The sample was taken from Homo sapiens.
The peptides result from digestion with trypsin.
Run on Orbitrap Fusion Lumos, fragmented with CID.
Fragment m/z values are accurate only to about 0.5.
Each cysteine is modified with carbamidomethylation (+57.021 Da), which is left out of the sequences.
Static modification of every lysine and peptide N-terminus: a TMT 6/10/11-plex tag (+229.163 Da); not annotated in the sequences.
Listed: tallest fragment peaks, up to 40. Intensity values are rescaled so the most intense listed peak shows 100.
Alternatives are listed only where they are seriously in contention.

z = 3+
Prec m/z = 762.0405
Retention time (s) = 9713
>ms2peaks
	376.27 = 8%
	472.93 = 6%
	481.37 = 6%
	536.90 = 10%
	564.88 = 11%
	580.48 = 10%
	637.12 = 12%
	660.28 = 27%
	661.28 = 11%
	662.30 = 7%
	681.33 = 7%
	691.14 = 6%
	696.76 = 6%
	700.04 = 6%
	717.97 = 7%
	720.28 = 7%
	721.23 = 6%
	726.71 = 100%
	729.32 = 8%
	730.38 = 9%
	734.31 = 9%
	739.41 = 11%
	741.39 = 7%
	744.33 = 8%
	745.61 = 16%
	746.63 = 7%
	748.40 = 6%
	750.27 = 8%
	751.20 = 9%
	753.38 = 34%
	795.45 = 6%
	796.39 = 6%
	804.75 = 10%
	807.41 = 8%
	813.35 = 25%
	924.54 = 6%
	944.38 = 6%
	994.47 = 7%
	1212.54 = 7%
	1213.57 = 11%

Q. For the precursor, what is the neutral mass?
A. Take the m/z, subtract 1.00728, multiply what remains by 3, and you get 2283.100 Da.

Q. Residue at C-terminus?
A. Arginine, symbol R.

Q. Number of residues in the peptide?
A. The peptide is 17 residues long.

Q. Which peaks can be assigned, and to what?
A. 795.45 [y6] | 994.47 [y8 +AQ] | 1212.54 [y10 +SM] | 739.41 [y12^2+ +HQ] | 813.35 [y13^2+ +F] | 660.28 [b4] | 807.41 [b5 +F] | 944.38 [b6 +H] | 472.93 [b6^2+] | 536.90 [b7^2+ +Q] | 580.48 [b8^2+ +S] | 681.33 [b10^2+ +MA] | 745.61 [b11^2+ +Q] | 730.38 [y12-18^2+] | 637.12 [b9-18^2+ or b9-17^2+] | 661.28 [b4 13C]

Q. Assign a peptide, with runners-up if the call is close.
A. DLSDFHQSMAQWLAYSR
Conf.: 0.99

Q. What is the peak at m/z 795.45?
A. m/z 795.45 = y6; the last 6 residues (WLAYSR), charge 1+.

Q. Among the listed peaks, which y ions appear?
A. y6, y8, y10, y12 and y13.